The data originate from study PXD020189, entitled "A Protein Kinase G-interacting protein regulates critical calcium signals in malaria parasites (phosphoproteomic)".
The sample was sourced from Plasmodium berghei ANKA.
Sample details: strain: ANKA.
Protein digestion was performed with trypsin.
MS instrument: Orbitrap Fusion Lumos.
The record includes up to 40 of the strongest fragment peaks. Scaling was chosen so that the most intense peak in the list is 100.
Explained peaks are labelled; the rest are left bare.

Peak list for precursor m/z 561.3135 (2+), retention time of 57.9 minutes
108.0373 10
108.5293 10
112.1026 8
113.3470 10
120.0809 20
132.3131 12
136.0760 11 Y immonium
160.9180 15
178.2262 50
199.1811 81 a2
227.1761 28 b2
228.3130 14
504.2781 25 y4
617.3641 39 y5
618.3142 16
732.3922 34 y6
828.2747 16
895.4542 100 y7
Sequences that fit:
1) IIYDIIESR - 99%
Modifications: none
Precursor mass error: -0.3 ppm
Matched intensity: 64%
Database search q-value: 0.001
Source protein: Uncharacterized protein (PBANKA_1360700, A0A509API2)
Protein's organism: Plasmodium berghei
Neutral mass: 1120.612 Da